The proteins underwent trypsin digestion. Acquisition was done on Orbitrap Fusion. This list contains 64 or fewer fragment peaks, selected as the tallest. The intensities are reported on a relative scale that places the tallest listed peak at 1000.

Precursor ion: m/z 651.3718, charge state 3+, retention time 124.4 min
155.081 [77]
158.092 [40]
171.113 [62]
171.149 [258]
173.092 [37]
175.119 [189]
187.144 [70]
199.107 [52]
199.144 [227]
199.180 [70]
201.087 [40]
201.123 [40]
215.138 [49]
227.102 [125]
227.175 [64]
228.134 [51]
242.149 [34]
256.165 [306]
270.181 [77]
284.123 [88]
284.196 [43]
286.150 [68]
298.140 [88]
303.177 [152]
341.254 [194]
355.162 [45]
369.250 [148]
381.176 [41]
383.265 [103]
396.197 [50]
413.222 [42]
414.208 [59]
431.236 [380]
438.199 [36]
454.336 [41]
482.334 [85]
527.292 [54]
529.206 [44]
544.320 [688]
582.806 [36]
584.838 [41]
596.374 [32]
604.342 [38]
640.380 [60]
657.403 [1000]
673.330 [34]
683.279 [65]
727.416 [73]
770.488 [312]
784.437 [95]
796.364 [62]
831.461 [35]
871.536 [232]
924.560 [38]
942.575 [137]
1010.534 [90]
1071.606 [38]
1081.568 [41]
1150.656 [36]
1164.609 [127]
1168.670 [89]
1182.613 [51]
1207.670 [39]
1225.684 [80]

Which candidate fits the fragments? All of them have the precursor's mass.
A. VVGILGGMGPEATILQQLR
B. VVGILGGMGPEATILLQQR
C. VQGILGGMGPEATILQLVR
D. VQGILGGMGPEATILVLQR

Pick B, VVGILGGMGPEATILLQQR. Matched b and y ions per candidate: 20 for A, 22 for B, 2 for C and 3 for D.

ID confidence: very high
Fragment annotation: GP internal at 155.081; y1-17 at 158.092; GI internal at 171.113; a2 at 171.149; AT internal at 173.092; y1 at 175.119; TI-28 internal at 187.144; PE-28 internal at 199.107; b2 at 199.144; IL-28 internal at 199.180; EA internal at 201.087; TI internal at 215.138; PE internal at 227.102; IL internal at 227.175; LGG internal at 228.134; LQ internal at 242.149; b3 at 256.165; VGI internal at 270.181; GPE internal at 284.123; GIL internal at 284.196; y2-17 at 286.150; PEA internal at 298.140; y2 at 303.177; a4 at 341.254; GPEA internal at 355.162; b4 at 369.250; VGIL internal at 383.265; y3-18 at 413.222; y3-17 at 414.208; y3 at 431.236; a5 at 454.336; b5 at 482.334; y4-17 at 527.292; y4 at 544.320; y10^2+ at 584.838; b7 at 596.374; y11-18^2+ at 604.342; y5-17 at 640.380; y5 at 657.403; b8 at 727.416; y6 at 770.488; b9 at 784.437; y7 at 871.536; y8-18 at 924.560; y8 at 942.575; b11 at 1010.534; y9 at 1071.606; b12 at 1081.568; y10-18 at 1150.656; b13-18 at 1164.609; y10 at 1168.670; b13 at 1182.613; y11-18 at 1207.670; y11 at 1225.684